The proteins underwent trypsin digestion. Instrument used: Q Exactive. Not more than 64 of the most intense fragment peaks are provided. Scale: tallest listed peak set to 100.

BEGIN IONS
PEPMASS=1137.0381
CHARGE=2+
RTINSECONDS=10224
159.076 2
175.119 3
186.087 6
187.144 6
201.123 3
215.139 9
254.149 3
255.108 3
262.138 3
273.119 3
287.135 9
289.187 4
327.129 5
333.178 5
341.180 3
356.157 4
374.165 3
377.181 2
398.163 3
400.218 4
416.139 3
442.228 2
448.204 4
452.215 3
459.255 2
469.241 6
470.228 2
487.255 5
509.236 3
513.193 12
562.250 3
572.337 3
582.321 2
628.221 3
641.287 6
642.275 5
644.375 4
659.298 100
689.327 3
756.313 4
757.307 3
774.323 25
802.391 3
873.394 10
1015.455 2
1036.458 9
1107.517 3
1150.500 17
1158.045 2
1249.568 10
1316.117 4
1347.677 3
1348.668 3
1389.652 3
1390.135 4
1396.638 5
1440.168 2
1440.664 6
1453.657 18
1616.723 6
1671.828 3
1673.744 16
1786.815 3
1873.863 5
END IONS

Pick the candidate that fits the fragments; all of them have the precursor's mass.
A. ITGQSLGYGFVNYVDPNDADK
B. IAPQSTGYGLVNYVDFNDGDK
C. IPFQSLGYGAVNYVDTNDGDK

A
Totals of matched b and y ions: 19 for A, 1 for B and 1 for C.

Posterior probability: 0.99
Marked peaks: 159.076 -> internal TG; 186.087 -> internal GQ; 187.144 -> a2; 201.123 -> internal SL; 215.139 -> b2; 254.149 -> b3-H2O; 255.108 -> internal GQS-H2O; 262.138 -> y2; 273.119 -> internal GQS; 287.135 -> internal TGQ; 327.129 -> internal DPN; 333.178 -> y3; 374.165 -> internal TGQS; 377.181 -> internal VNY; 400.218 -> b4; 416.139 -> internal NDAD; 448.204 -> y4; 459.255 -> a5; 469.241 -> b5-H2O; 470.228 -> b5-NH3; 487.255 -> b5; 513.193 -> internal PNDAD; 562.250 -> y5; 582.321 -> b6-H2O; 641.287 -> y6-H2O; 642.275 -> y6-NH3; 659.298 -> y6; 756.313 -> y7-H2O; 774.323 -> y7; 873.394 -> y8; 1036.458 -> y9; 1150.500 -> y10; 1249.568 -> y11; 1396.638 -> y12; 1453.657 -> y13; 1616.723 -> y14; 1673.744 -> y15; 1786.815 -> y16; 1873.863 -> y17